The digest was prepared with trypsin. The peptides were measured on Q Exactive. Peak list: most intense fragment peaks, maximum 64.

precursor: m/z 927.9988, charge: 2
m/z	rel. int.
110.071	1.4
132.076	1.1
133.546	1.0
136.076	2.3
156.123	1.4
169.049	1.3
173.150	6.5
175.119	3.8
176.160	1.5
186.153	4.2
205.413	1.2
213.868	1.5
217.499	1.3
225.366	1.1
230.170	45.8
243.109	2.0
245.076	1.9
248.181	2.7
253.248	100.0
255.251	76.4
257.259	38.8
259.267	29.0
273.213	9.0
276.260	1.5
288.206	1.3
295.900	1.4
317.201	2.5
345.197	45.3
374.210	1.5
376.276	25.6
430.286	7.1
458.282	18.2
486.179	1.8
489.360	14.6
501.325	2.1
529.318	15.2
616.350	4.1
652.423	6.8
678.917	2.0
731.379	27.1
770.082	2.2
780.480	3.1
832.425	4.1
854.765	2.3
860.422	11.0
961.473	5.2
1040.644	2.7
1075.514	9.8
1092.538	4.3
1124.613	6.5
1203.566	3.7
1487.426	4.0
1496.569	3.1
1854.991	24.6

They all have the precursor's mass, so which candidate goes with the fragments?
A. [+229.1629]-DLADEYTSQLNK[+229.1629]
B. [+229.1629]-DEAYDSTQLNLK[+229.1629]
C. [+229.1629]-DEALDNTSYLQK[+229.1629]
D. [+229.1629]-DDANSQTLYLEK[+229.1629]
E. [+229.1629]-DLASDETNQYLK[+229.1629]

Candidate E. Matching the b and y ions to the spectrum gives 4 for A, 3 for B, 4 for C, 2 for D and 14 for E.

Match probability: 0.99
Fragment assignments: 376.28 y1+, 489.36 y2+, 652.42 y3+, 780.48 y4+, 1124.61 y7+, 345.20 b1+, 458.28 b2+, 529.32 b3+, 616.35 b4+, 731.38 b5+, 860.42 b6+, 961.47 b7+, 1075.51 b8+, 1203.57 b9+, 317.20 a1+, 430.29 a2+, 501.33 a3+, 832.43 a6+, 1854.99 prec+, 136.08 imm(Y), 230.17 tag ion